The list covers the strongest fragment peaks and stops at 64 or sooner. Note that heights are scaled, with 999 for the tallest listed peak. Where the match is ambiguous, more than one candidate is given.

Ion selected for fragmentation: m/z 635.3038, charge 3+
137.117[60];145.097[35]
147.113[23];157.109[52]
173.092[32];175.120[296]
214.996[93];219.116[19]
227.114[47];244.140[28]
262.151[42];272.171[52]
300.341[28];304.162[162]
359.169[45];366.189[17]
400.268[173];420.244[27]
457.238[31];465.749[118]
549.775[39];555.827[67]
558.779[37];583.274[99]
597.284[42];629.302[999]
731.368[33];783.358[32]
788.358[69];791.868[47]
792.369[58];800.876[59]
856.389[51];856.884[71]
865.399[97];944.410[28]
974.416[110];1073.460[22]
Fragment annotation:
- y1 +R, 175.120
- y2 +E, 304.162
- y7++, 465.749
- y9++ +AD, 558.779
- b2 +SR, 244.140
- b3 +D, 359.169
- b8, 788.358
- b10 +AD, 974.416
- b15++, 800.876
- b16++ +E, 865.399
- y1-H2O, 157.109
- y7-NH3++, 457.238
- y9-H2O++, 549.775
- b2-NH3, 227.114
- b15-H2O++, 791.868
- b15-NH3++, 792.369
- b16-H2O++, 856.389
- b16-NH3++, 856.884
- prec-H2O+++, 629.302
Assignment: SRDAAASEADRQRGEER (very likely)
Modified residues: none
Elemental formula: C72H122N30O31
Precursor error: +0.2 ppm
Intensity explained: 72%
Bonds covered: 6 of 16
From protein: DNA repair and recombination protein RAD54-like (Rad54l, P70270)
Residues: 364-380
Protein's organism: Mus musculus
Measured neutral mass: 1902.890 Da
Residues the ladder does not order: S1-R2, A4-E8, A9-D10, R11-E15

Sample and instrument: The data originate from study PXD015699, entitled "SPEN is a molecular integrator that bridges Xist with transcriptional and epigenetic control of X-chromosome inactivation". The specimen is from Mus musculus. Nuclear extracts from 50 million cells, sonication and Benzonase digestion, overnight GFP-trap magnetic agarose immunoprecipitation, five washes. Digestion enzyme: trypsin. Instrument: Q Exactive HF-X; fragmentation: HCD.